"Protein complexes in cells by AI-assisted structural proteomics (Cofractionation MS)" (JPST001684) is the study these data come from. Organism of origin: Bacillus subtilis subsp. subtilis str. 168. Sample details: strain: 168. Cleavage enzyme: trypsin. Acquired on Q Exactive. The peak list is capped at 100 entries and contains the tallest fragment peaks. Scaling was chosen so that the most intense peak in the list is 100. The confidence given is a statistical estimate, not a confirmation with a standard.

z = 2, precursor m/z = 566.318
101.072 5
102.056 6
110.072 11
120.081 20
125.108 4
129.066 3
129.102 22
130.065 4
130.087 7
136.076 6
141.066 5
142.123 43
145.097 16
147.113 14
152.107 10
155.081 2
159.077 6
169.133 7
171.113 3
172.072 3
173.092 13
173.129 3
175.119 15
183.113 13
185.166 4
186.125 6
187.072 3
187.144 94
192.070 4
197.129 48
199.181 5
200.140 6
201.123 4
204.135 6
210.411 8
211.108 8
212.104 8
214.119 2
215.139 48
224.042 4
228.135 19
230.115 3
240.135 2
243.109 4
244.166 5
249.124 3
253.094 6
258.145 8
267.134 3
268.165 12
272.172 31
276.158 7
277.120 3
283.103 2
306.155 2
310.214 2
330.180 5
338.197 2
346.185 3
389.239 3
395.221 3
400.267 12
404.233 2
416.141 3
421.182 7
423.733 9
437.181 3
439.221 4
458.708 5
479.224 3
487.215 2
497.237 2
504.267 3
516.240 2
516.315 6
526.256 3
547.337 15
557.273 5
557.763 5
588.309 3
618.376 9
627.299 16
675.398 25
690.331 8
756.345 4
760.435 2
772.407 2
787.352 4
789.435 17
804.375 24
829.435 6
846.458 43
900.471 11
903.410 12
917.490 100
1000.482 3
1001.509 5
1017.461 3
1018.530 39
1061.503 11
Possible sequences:
1. ITAGNGAFKPR	99%
Formula: C50H82N16O14 | Theoretical neutral mass: 1130.6196 Da | Bond coverage: 10 of 10 | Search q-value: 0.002 | Protein: Ferredoxin--NADP reductase 2 (yumC, O05268) | Neutral mass: 1130.621 Da | Residues the ladder does not order: none
Assignments: y1 = 175.119 | y2 = 272.172 | y3 = 400.267 | y4 = 547.337 | y5 = 618.376 | y6 = 675.398 | y6++ = 338.197 | y7 = 789.435 | y7++ = 395.221 | y8 = 846.458 | y8++ = 423.733 | y9 = 917.490 | y10 = 1018.530 | b2 = 215.139 | y7-NH3 = 772.407 | y8-NH3 = 829.435 | y9-NH3 = 900.471 | y10-NH3 = 1001.509 | b2-H2O = 197.129 | b3-H2O = 268.165 | b5-H2O = 439.221 | b6-NH3 = 497.237 | a2 = 187.144 | internal AG-CO = 101.072 | internal AG = 129.066 | internal TA-CO = 145.097 | internal TA-H2O = 155.081 | internal GN = 172.072 | internal TA = 173.092 | internal TAG-H2O = 212.104 | internal TAG = 230.115 | internal AGN = 243.109 | internal GAFK = 404.233 | immonium F = 120.081